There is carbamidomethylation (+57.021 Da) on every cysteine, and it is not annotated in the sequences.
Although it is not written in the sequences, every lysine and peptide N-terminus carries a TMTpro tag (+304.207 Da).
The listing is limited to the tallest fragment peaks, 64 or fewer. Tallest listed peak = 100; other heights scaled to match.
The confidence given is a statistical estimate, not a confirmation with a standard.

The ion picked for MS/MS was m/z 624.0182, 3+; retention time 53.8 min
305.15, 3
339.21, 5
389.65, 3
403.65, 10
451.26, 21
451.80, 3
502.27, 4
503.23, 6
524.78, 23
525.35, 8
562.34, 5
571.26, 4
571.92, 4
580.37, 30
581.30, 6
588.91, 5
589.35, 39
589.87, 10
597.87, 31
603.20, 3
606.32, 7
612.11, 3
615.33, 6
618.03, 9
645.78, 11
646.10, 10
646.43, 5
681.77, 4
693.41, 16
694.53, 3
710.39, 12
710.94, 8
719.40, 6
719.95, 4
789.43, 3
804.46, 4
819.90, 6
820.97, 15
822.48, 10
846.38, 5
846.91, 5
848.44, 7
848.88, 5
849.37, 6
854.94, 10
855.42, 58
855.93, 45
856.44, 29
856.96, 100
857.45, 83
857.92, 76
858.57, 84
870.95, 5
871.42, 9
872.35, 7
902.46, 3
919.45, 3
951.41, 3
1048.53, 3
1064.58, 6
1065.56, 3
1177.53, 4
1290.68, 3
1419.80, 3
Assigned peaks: 339.21 (b3(2+)), 403.65 (b4(2+)), 451.26 (y1), 524.78 (b6(2+)), 562.34 (y2-18), 580.37 (y2), 581.30 (y2 13C), 589.35 (b7(2+)), 618.03 (p-18(3+)), 645.78 (b8(2+)), 693.41 (y3), 694.53 (y3 13C), 710.39 (b9(2+)), 789.43 (b4-17), 804.46 (y4-18), 822.48 (y4), 902.46 (b5-17), 919.45 (b5), 951.41 (y5), 1048.53 (b6), 1064.58 (y6), 1065.56 (y6 13C), 1177.53 (b7), 1290.68 (b8), 1419.80 (b9)
Proposed peptides:
1) SREELEEIEK	99%
Mods: only the fixed ones
Formula: C68[13C]14H138N16[15N]4O28
From protein: Tyrosine--tRNA ligase (tyrS, A0A291Q4S8)
Organism: Streptomyces formicae
Precursor neutral mass: 1869.033 Da
Order not shown by the fragments: S1-E3

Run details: The sample derives from Streptomyces formicae. Conditions of this sample: material: whole-cell biomass; medium: SFM agar; time: 5 days growth. The digestion used trypsin. Instrument: Orbitrap Eclipse (fragmentation by CID). Expect fragment mass errors of up to 0.5 m/z.